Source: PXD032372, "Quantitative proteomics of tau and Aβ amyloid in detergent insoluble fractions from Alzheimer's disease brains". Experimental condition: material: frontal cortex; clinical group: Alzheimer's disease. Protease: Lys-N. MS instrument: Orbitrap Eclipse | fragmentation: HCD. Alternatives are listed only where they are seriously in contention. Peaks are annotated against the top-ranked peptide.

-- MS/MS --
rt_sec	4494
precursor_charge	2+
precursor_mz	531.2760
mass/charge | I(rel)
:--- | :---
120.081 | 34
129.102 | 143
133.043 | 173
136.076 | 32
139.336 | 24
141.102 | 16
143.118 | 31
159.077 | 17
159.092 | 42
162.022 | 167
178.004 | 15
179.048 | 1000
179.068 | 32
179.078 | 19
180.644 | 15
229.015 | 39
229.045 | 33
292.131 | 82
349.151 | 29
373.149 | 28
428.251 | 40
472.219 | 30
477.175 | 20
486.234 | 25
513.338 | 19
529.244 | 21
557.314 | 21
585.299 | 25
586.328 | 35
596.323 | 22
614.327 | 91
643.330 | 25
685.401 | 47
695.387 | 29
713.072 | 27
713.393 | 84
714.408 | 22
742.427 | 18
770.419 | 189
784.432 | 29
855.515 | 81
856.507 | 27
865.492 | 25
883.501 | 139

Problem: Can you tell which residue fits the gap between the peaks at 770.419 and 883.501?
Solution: The distance between the peaks is 113.082, which fits the residue mass of leucine or isoleucine (L/I), 113.084.

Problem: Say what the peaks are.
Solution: y1 179.048, b7 770.419, immonium C(cam) 133.043, b8 883.501, b5 614.327, b6 713.393, y2 292.131, a6 685.401, immonium W 159.092, b4 428.251, a5 586.328, GEWV internal 472.219, y3 349.151, b6-H2O 695.387, GEW internal 373.149, LGEW internal 486.234, b8-H2O 865.492, b5-H2O 596.323, a7 742.427

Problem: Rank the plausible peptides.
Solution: KLGEWVGLC[+57.0215]
Assignment confidence: 0.99

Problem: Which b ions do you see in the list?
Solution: b4, b5, b6, b7 and b8.

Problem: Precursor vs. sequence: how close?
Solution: theoretical_mz=531.2761; error=-0.1 ppm.

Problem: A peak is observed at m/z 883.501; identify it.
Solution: The ion b8 gives the peak at m/z 883.501; it corresponds to the first 8 residues (KLGEWVGL), charge 1+.

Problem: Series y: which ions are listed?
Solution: y1, y2 and y3.